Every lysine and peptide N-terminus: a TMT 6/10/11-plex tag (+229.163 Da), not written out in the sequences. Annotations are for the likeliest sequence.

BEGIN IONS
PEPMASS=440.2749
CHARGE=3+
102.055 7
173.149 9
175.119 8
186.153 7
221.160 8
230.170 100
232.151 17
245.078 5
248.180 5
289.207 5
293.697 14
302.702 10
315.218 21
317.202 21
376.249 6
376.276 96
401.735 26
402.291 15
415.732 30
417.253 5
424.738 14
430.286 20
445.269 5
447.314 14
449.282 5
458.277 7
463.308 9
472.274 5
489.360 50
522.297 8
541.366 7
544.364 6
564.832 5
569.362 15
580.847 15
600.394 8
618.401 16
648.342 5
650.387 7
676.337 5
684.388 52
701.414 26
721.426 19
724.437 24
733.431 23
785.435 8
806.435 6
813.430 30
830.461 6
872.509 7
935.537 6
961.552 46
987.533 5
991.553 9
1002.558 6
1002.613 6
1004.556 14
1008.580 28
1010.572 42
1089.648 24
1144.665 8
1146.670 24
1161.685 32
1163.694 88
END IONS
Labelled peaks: 102.055 [immonium E]; 230.170 [whole tag]; 289.207 [a1]; 293.697 [b3(2+)]; 317.202 [b1]; 376.276 [y1]; 402.291 [a2]; 415.732 [b5(2+)]; 430.286 [b2]; 445.269 [y5(2+)]; 472.274 [b6(2+)]; 489.360 [y2]; 569.362 [b3-17]; 600.394 [y3-18]; 618.401 [y3]; 684.388 [b4-17]; 701.414 [b4]; 733.431 [y4]; 813.430 [b5-17]; 830.461 [b5]; 872.509 [y5-17]; 1002.613 [y6]
Candidate: SIRDEIK [very strong, 99%]
Mods: only the fixed ones
Theoretical neutral mass: 1317.8022 Da
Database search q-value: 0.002
From protein: Enhancer of mRNA-decapping protein 4 (EDC4, A0A8C0SNP9)
Location: 1078-1084
Protein's organism: Canis lupus
Neutral mass: 1317.803 Da

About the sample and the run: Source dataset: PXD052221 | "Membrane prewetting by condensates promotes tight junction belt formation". Derived from Canis lupus familiaris. Experimental condition: strain: MDCK-II. Enzyme used for proteolysis: trypsin. Acquisition instrument: Orbitrap Fusion Lumos.